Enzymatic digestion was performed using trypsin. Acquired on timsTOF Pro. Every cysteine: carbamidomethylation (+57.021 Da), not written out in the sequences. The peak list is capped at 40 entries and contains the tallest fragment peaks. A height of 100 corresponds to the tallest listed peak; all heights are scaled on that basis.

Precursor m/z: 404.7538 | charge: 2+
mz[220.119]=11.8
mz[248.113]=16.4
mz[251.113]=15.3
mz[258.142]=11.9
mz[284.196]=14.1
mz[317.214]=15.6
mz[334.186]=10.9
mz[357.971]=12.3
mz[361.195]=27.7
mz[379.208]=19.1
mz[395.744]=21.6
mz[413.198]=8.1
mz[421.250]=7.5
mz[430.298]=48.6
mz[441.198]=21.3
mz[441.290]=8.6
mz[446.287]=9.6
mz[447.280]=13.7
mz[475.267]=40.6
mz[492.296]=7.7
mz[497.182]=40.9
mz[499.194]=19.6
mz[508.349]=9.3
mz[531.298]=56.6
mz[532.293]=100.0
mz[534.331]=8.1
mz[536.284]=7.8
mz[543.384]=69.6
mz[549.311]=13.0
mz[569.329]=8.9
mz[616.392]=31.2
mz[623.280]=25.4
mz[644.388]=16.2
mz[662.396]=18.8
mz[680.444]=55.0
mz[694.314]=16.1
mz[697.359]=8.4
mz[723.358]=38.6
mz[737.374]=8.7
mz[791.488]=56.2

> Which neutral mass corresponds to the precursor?
First m/z − 1.00728, then × 2: 807.493 Da.

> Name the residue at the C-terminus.
K, lysine.

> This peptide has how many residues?
7 residues long.

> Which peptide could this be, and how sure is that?
QHLLGLK, near certain, 99%

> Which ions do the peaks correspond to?
y3 (317.214) | y4 (430.298) | y5 (543.384) | y6 (680.444) | b3 (379.208) | b4 (492.296) | b5 (549.311) | b6 (662.396) | b2-18 (248.113) | b3-18 (361.195) | b4-17 (475.267) | b5-18 (531.298) | b5-17 (532.293) | b6-18 (644.388) | precursor-18^2 (395.744) | int. LLG (284.196)

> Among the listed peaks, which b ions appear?
b3, b4, b5 and b6.

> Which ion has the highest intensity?
The ion at m/z 532.293 is b5-17, corresponding to the first 5 residues (QHLLG), charge 1+ after loss of ammonia.

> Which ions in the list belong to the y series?
y3, y4, y5 and y6.

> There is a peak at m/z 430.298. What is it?
Assignment for m/z 430.298: y4, i.e. the last 4 residues (LGLK), charge 1+.